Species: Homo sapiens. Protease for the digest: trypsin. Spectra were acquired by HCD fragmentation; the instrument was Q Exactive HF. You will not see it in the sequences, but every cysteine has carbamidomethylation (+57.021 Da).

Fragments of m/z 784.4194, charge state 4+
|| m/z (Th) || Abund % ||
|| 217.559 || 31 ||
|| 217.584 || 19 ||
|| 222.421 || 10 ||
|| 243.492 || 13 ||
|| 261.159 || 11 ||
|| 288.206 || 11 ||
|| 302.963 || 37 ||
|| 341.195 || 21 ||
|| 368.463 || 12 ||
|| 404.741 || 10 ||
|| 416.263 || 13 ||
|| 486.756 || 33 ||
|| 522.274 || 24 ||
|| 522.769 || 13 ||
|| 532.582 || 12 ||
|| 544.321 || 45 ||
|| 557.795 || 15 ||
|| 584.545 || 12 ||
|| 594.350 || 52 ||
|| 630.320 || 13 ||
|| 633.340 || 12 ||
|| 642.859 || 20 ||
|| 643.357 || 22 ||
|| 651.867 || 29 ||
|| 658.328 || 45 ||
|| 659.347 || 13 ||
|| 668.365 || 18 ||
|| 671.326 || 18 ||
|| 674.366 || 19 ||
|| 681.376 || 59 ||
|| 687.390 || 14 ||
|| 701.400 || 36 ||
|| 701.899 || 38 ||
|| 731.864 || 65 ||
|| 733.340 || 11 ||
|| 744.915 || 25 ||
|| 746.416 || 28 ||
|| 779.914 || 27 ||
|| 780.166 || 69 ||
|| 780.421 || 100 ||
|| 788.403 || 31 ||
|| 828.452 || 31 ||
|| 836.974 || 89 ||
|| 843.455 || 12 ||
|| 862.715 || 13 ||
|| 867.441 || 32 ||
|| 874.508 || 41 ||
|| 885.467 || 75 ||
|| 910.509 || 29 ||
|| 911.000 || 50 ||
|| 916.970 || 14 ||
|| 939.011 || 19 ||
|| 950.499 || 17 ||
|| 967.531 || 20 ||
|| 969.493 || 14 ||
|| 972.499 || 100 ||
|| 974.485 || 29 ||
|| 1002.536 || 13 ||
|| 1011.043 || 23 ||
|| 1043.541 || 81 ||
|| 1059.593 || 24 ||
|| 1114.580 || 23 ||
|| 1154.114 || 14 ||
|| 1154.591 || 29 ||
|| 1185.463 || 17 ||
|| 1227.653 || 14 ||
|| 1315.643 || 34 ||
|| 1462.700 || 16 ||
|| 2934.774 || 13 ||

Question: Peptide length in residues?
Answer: Residues: 29.

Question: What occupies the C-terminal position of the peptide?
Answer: That is arginine (R).

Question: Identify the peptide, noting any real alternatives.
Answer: {"SIERFLKGQKDVSALFGGSAASGFHQQLR": "confident, 99%"}

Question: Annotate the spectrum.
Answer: 261.159 -> int FL, 288.206 -> y2, 341.195 -> y5²⁺, 416.263 -> y3, 486.756 -> y8²⁺, 522.274 -> y9²⁺, 544.321 -> y4, 557.795 -> y10²⁺, 594.350 -> b10²⁺, 633.340 -> b5, 642.859 -> b11-H2O²⁺, 643.357 -> b11-NH3²⁺, 651.867 -> b11²⁺, 658.328 -> y13²⁺, 674.366 -> b19³⁺, 681.376 -> y5, 701.400 -> b12²⁺, 701.899 -> b12²⁺ isotope, 731.864 -> y14²⁺, 744.915 -> b13²⁺, 746.416 -> b6, 779.914 -> p-H2O⁴⁺, 780.166 -> p-NH3⁴⁺, 780.421 -> b14²⁺, 788.403 -> y15²⁺, 828.452 -> y6, 836.974 -> b15²⁺, 867.441 -> y17²⁺, 874.508 -> b7, 885.467 -> y7, 910.509 -> b16²⁺, 916.970 -> y18²⁺, 939.011 -> b17²⁺, 967.531 -> b18²⁺, 972.499 -> y8, 974.485 -> y19²⁺, 1002.536 -> b19-NH3²⁺, 1011.043 -> b19²⁺, 1043.541 -> y9, 1059.593 -> b9, 1114.580 -> y10, 1154.114 -> b23²⁺, 1227.653 -> b24²⁺, 1315.643 -> y13, 1462.700 -> y14

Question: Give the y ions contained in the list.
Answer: y2, y3, y4, y5, y6, y7, y8, y9, y10, y13, y14, y15, y17, y18 and y19.